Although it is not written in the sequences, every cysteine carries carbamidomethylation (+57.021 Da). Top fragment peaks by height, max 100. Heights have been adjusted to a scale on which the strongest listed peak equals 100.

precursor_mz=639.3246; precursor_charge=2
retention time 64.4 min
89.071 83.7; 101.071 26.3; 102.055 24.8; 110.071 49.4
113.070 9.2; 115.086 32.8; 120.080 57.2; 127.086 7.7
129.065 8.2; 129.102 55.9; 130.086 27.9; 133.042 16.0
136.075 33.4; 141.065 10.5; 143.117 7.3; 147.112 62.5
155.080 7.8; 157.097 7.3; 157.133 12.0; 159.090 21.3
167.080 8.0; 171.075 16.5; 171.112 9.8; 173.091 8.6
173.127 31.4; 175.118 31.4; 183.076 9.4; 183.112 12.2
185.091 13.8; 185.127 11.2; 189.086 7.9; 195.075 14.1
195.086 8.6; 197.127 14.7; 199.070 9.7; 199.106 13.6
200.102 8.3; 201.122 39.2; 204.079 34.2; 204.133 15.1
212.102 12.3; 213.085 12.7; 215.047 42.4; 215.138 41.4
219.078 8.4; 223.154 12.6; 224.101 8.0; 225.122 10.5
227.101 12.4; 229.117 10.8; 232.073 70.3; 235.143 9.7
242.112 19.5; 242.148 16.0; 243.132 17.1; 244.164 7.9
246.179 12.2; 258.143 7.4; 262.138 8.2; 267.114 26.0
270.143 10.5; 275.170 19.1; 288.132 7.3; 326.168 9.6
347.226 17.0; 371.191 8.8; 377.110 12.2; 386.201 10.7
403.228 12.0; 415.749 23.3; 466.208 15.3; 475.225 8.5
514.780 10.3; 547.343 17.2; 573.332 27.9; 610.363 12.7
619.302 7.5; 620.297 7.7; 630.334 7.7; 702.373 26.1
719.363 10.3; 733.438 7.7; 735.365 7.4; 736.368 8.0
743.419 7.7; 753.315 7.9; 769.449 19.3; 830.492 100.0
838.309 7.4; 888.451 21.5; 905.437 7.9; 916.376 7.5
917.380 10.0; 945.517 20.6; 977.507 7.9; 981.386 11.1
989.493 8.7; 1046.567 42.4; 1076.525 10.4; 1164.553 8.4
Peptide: ACTDPSVSLSLK
Confidence: near certain, 99%
Modified residues: only the fixed ones
Formula: C53H92N14O20S
Calculated mass: 1276.6333 Da
Matched intensity: 28%
Residues whose order the peaks leave open: A1-C2, S6-V7, S8-L9, S10-L11
Peak identities: {"y8": 830.492, "b2": 232.073, "y1": 147.112, "y1-H2O": 129.102, "y10": 1046.567, "a2": 204.079, "y1-NH3": 130.086, "y8++": 415.749, "y9": 945.517, "y5": 547.343, "y3": 347.226, "C(cam) immonium": 133.042, "int CTD": 377.110, "y10-H2O++": 514.780, "int PSVS": 371.191, "y7": 733.438}

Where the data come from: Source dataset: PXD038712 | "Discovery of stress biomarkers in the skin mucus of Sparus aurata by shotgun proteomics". Species of origin: Sparus aurata. Experimental condition: material: skin mucus; treatment: repeated net-handling. Digestion: trypsin. Instrument used: Q Exactive.